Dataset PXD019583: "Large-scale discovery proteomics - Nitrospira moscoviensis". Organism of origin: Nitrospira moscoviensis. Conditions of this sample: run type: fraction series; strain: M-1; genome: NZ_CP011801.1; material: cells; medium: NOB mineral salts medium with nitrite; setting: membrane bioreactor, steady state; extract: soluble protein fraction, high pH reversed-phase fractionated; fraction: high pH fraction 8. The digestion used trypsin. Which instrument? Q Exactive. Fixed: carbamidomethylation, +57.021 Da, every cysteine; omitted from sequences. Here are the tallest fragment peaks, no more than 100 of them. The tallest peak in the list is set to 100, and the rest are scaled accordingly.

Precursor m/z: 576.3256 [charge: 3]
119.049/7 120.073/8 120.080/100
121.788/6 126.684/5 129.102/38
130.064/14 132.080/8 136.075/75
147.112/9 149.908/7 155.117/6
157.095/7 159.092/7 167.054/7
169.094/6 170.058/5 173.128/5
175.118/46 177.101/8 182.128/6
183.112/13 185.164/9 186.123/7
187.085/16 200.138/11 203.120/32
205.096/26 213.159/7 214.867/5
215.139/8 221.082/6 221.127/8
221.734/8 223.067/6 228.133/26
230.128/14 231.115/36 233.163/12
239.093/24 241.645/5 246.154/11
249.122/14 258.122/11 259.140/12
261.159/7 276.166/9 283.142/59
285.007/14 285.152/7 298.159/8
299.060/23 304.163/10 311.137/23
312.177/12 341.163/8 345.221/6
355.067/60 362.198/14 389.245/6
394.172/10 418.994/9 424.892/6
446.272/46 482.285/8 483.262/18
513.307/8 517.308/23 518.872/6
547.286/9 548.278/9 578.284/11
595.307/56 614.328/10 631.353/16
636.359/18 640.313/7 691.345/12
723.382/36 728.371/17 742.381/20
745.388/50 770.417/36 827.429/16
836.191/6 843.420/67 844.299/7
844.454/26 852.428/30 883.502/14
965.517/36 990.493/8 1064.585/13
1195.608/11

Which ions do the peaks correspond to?
y1 (175.12), y2 (276.17), y3 (389.25), y4 (446.27), y5 (517.31), y6 (631.35), y7 (745.39), y8 (844.45), b2 (258.12), b7 (770.42), b8 (883.50), y2-NH3 (259.14), y3-H2O^2 (186.12), y6-NH3 (614.33), y7-NH3 (728.37), y8-NH3 (827.43), b6-NH3 (640.31), a2 (230.13), W immonium (159.09)

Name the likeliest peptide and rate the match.
AWGKVDILVNNAGITR (confidence 90%)
Another precursor seems to contribute: FGVQVMVLESGPHVAR (3+, m/z 575.97): b2 (205.10), y2 (246.15), b3 (304.16), y3 (345.22), y4 (482.29), y6 (636.36), y7 (723.38), y8 (852.43), y9 (965.52), y10 (1064.59)